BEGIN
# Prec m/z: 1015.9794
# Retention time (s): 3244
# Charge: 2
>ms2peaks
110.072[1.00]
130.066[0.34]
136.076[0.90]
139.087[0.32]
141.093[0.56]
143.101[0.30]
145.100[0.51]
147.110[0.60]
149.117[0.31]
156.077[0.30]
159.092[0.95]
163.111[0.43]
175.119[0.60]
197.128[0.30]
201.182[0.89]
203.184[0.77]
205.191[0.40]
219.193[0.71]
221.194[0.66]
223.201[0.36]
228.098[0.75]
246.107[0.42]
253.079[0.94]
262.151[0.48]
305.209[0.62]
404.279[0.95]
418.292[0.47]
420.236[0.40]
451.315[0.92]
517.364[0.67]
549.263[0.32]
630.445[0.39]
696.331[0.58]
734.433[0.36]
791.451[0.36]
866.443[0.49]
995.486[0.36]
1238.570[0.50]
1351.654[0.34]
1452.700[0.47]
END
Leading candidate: SSAFWTLNEEGIFGTESR, 0.99
Modifications: none | Calculated mass: 2029.9381 Da | Precursor error: +3.0 ppm | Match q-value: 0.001 | Protein's organism: Penaeus vannamei | Observed mass: 2029.944 Da | Residues the ladder does not order: S1-A3, F4-W5, N8-E9, G11-I12, G14-E16
Matched peaks: 175.119 (y(1)) | 262.151 (y(2)) | 549.263 (y(5)) | 696.331 (y(6)) | 866.443 (y(8)) | 995.486 (y(9)) | 1238.570 (y(11)) | 1351.654 (y(12)) | 1452.700 (y(13)) | 246.107 (b(3)) | 228.098 (b(3)-H2O) | 159.092 (immonium W)

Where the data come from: The sample analysed here came from Penaeus vannamei. Conditions of this sample: material: hepatopancreas; treatment: white spot syndrome virus infection; time: 12 h post infection. The peptides come from proteins digested with trypsin. Source instrument: Q Exactive HF.